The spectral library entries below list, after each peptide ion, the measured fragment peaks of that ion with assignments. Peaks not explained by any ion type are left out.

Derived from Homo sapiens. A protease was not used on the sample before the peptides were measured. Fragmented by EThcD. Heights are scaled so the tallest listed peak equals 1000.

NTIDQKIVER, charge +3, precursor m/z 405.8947
> 1086.614, 152 <z(9)+H+>
> 1085.609, 52 <z(9)+>
> 1058.584, 1000 <c(9)+>
> 985.558, 62 <z(8)+ iso1>
> 984.556, 51 <z(8)+>
> 929.547, 206 <c(8)+>
> 871.474, 88 <z(7)+>
> 830.472, 68 <c(7)+>
> 772.469, 46 <y(6)+>
> 756.449, 268 <z(6)+>
> 717.390, 489 <c(6)+>
> 644.411, 45 <y(5)+>
> 628.390, 249 <z(5)+>
> 551.315, 91 <y(9)++>
> 543.308, 87 <z(9)++>
> 542.807, 63 <y(9)-NH3++>
> 516.314, 221 <y(4)+>
> 500.792, 150 <y(8)++>
> 500.296, 96 <z(4)+>
> 461.236, 117 <c(4)+>
> 444.250, 71 <y(7)++>
> 403.231, 63 <y(3)+>
> 400.222, 108 <precursor-NH3+++>
> 399.891, 83 <precursor-H2O+++>
> 329.182, 63 <b(3)+>
> 288.143, 48 <z(2)+>
> 216.099, 81 <b(2)+>
> 188.103, 44 <a(2)+>
Match confidence: 99%

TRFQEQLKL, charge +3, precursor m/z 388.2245
> 1047.586, 115 <c(8)-H+>
> 1046.603, 168 <z(8)+H+>
> 920.498, 1000 <c(7)+>
> 905.513, 166 <y(7)+>
> 889.492, 699 <z(7)+>
> 807.413, 978 <c(6)+>
> 742.421, 455 <z(6)+>
> 679.353, 828 <c(5)+>
> 614.360, 292 <z(5)+>
> 550.312, 951 <c(4)+>
> 524.798, 817 <c(8)++>
> 485.324, 127 <z(4)+>
> 422.255, 619 <c(3)+>
> 275.183, 615 <c(2)+>
> 260.196, 112 <y(2)+>
Match confidence: 99%

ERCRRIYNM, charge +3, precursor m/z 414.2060
> 955.451, 260 <y(7)+>
> 852.445, 368 <y(6)+>
> 836.432, 288 <z(6)+>
> 814.446, 186 <b(6)+>
> 680.332, 533 <z(5)+>
> 562.295, 716 <c(4)+>
> 554.793, 1000 <c(8)++>
> 498.276, 454 <c(7)++ iso1>
> 497.774, 377 <c(7)++>
> 416.244, 307 <c(6)++>
> 406.187, 275 <c(3)+>
> 359.697, 282 <c(5)++>
> 303.177, 698 <c(2)+>
Match confidence: 99%